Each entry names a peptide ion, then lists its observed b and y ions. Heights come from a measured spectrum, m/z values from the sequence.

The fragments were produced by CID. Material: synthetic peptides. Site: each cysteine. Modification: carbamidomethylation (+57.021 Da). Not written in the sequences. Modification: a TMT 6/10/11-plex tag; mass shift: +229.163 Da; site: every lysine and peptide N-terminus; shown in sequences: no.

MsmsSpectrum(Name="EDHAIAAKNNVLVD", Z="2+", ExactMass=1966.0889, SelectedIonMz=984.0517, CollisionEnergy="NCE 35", mz=[359.213,474.240,611.299,647.880,682.336,704.901,761.923,795.420,804.949,811.457,866.457,867.999,917.533,937.494,1030.609,1101.646,1172.684,1285.768,1294.752,1356.805,1493.864,1608.891], height=[3,25,6,5,10,6,32,13,2,51,12,98,100,5,4,8,12,5,2,4,15,1], annotation=["b1","b2","b3","b8++","b4","b9++","b10++","b5","y13++","b11++","b6","b12++","b13++","b7","y7","y8","y9","y10","b8","y11","y12","y13"])

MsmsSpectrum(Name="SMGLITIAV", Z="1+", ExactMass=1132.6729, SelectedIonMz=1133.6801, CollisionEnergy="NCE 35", mz=[448.243,505.264,618.348,731.432,832.480,945.564,1016.601], height=[4,8,29,53,54,70,100], annotation=["b2","b3","b4","b5","b6","b7","b8"])

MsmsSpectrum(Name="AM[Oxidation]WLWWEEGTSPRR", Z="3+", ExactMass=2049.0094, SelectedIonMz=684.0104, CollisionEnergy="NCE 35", mz=[337.191,401.712,559.273,652.313,933.485,938.456], height=[100,100,50,50,50,100], annotation=["y6++","y7++","y9++","y10++","b5","b13++"])

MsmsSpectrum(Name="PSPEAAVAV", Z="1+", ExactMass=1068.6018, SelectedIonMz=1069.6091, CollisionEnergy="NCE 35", mz=[414.255,640.350,656.361,711.387,782.425,881.493,952.530], height=[10,26,2,27,70,100,68], annotation=["b2","b4","y7","b5","b6","b7","b8"])